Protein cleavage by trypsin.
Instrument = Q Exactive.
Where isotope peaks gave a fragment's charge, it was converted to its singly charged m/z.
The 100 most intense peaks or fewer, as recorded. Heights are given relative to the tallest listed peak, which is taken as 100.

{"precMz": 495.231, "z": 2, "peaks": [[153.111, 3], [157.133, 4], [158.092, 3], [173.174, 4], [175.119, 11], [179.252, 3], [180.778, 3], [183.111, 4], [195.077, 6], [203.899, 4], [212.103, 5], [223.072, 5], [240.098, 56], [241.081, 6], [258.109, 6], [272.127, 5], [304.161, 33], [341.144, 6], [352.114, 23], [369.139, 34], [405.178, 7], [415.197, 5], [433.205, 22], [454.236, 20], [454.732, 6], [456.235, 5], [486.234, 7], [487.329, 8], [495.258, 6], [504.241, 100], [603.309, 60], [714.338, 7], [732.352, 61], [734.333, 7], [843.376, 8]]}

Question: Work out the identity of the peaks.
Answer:
175.119 → y1 +R
304.161 → y2 +E
433.205 → y3 +E
504.241 → y4 +A
603.309 → y5 +V
732.352 → y6 +E
258.109 → b2 +EQ
158.092 → y1-NH3
415.197 → y3-H2O
486.234 → y4-H2O
714.338 → y6-H2O
240.098 → b2-H2O
241.081 → b2-NH3
369.139 → b3-H2O

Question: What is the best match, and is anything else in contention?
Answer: EQEVAEER (confidence 99%)